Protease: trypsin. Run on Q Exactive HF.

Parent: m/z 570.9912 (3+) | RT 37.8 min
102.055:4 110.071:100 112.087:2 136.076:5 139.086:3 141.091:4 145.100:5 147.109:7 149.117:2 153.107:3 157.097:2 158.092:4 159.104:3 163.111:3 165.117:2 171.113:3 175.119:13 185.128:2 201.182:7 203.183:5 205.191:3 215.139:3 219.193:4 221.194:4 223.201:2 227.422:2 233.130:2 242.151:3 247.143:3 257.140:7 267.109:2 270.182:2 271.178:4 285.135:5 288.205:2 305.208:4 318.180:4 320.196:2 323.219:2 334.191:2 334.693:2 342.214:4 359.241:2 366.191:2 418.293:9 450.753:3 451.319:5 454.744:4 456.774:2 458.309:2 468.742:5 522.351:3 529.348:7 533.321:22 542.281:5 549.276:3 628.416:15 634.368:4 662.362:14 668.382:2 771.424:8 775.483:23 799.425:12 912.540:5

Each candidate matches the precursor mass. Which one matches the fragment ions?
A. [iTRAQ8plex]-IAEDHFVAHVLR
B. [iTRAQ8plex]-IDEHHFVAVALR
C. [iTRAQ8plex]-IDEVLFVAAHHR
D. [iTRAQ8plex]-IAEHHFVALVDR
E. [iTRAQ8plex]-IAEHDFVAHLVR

B = [iTRAQ8plex]-IDEHHFVAVALR. Looking at matched b and y ions, we get 3 for A, 15 for B, 4 for C, 2 for D and 2 for E.

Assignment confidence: 99%
Fragment annotation:
  110.071 immonium H
  775.483 y7+
  533.321 b2+
  628.416 y6+
  662.362 b3+
  175.119 y1+
  799.425 b4+
  418.293 b1+
  529.348 y5+
  257.140 int. HF-CO
  912.540 y8+
  285.135 int. HF
  468.742 b5++
  542.281 b6++
  342.214 y3-NH3+
  318.180 int. FVA
  102.055 immonium E
  158.092 y1-NH3+
  271.178 y2-NH3+
  634.368 a3+
  171.113 int. VA
  247.143 int. FV
  242.151 int. AVA
  185.128 int. AL
  458.309 y4+
  359.241 y3+
  112.087 immonium R-NH3
  456.774 y8++
  267.109 int. EH
  270.182 int. VAV
  288.205 y2+